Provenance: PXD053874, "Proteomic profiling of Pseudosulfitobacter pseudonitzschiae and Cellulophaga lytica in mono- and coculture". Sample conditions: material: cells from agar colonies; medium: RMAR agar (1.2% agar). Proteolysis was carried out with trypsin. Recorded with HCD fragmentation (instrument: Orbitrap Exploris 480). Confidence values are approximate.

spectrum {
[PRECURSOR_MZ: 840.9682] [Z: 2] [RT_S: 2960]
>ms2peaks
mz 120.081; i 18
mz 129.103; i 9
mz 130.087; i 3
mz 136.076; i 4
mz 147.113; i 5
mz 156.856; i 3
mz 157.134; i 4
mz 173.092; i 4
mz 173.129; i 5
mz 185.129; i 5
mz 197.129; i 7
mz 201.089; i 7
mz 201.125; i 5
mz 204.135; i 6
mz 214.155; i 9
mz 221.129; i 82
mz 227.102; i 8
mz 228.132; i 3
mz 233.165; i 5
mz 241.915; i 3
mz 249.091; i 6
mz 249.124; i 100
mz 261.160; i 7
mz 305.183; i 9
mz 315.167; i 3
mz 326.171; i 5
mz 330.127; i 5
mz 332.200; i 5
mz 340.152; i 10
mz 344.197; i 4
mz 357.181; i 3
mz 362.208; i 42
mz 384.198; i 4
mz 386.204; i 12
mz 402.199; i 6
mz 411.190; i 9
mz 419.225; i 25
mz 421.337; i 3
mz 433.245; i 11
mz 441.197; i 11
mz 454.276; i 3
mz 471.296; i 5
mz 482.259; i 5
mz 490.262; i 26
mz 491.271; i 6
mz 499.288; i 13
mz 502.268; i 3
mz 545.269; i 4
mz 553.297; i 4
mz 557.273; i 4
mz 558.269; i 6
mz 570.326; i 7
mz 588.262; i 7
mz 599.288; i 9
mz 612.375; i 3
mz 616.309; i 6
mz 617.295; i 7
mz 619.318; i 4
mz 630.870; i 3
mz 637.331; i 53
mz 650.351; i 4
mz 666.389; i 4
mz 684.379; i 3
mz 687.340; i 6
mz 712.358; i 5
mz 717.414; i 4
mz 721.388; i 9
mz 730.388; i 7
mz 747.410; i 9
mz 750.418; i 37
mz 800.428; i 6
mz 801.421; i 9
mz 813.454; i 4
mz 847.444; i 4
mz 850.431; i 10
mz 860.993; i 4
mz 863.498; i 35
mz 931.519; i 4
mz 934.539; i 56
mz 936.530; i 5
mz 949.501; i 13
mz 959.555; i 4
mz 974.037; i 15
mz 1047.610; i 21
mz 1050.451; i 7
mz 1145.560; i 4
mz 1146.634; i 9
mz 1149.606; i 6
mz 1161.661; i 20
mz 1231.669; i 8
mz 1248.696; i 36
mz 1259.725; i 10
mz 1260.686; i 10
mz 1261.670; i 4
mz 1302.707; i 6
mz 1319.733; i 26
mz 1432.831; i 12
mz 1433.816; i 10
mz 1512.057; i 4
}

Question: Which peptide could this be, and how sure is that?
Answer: TFLASNLALIFANTGK
Confidence: high, 99%

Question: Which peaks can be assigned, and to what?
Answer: 147.11 = y(1); 204.14 = y(2); 305.18 = y(3); 419.23 = y(4); 490.26 = y(5); 637.33 = y(6); 750.42 = y(7); 863.50 = y(8); 934.54 = y(9); 1047.61 = y(10); 1161.66 = y(11); 1248.70 = y(12); 1319.73 = y(13); 1432.83 = y(14); 249.12 = b(2); 362.21 = b(3); 433.25 = b(4); 747.41 = b(7); 931.52 = b(9); 129.10 = y(1)-H2O; 130.09 = y(1)-NH3; 402.20 = y(4)-NH3; 619.32 = y(6)-H2O; 1231.67 = y(12)-NH3; 1302.71 = y(13)-NH3; 344.20 = b(3)-H2O; 502.27 = b(5)-H2O; 616.31 = b(6)-H2O; 617.30 = b(6)-NH3; 800.43 = b(8)-H2O; 801.42 = b(8)-NH3; 221.13 = a(2); 157.13 = int. LA-CO; 185.13 = int. LA; 228.13 = int. NL; 233.17 = int. FL-CO; 261.16 = int. FL; 315.17 = int. SNL; 332.20 = int. FLA; 386.20 = int. LASN; 120.08 = F immonium

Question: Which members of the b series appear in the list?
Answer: b2, b3, b4, b7 and b9.

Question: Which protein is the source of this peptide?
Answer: non-specific protein-tyrosine kinase (Celly_2644, F0R9W6, Cellulophaga lytica), residues 588 to 603.